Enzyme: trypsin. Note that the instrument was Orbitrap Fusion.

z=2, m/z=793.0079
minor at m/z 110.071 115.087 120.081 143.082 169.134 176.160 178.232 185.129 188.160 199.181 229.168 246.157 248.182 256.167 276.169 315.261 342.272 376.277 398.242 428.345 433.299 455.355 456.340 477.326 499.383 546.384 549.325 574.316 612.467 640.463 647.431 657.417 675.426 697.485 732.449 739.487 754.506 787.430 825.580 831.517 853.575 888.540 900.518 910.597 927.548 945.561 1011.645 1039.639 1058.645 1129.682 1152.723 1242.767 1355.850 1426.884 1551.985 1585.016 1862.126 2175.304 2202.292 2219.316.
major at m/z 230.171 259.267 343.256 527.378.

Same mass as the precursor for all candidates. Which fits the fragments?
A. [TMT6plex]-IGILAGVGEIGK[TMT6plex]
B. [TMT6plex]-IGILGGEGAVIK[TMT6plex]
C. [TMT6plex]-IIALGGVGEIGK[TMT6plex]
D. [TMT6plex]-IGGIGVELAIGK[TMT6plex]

[TMT6plex]-IIALGGVGEIGK[TMT6plex] (C).

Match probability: 99%
What each peak is: 185.129 (int IA); 230.171 (cleaved tag); 315.261 (a1); 343.256 (b1); 376.277 (y1); 428.345 (a2); 433.299 (y2); 456.340 (b2); 499.383 (a3); 527.378 (b3); 546.384 (y3); 612.467 (a4); 640.463 (b4); 657.417 (y4-H2O); 675.426 (y4); 697.485 (b5); 732.449 (y5); 754.506 (b6); 825.580 (a7); 831.517 (y6); 853.575 (b7); 888.540 (y7); 910.597 (b8); 927.548 (y8-H2O); 945.561 (y8); 1011.645 (a9); 1039.639 (b9); 1058.645 (y9); 1129.682 (y10); 1152.723 (b10); 1242.767 (y11); 1585.016 (precursor)